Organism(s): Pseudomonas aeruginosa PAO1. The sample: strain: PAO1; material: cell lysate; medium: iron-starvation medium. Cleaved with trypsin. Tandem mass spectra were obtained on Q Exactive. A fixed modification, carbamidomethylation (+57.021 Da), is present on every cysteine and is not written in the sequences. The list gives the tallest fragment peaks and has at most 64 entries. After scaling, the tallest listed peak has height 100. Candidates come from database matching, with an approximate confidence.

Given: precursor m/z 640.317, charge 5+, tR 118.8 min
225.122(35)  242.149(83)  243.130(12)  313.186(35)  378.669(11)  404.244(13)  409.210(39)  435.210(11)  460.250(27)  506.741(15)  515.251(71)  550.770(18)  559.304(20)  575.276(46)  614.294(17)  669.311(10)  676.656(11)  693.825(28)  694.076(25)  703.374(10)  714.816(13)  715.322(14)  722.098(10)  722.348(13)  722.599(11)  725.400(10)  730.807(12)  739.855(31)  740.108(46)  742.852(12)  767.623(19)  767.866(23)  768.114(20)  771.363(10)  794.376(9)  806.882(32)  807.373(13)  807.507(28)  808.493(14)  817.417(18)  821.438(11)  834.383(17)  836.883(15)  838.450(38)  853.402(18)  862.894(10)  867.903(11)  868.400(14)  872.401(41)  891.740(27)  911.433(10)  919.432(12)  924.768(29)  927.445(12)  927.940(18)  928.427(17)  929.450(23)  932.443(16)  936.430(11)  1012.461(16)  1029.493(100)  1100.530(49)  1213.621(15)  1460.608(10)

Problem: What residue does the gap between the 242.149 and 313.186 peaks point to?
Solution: The separation is 71.037, consistent with alanine (A) at residue mass 71.037.

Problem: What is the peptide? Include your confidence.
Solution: LQAIVDSAEKDGVHFDQMIAPDNKDGQQK - 99%

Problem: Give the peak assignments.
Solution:
225.122: b2-NH3
242.149: b2
313.186: b3
409.210: y7^2
460.250: y4
506.741: y9-NH3^2
515.251: y9^2
550.770: y10^2
575.276: y5
676.656: y18^3
703.374: y6
794.376: y14^2
817.417: y7
853.402: y23^3
867.903: y15^2
868.400: y15^2+i
891.740: y24^3
924.768: y25^3
927.445: b17^2
927.940: b17^2+i
932.443: y8
936.430: y16^2
1012.461: y9-NH3
1029.493: y9
1100.530: y10
1213.621: y11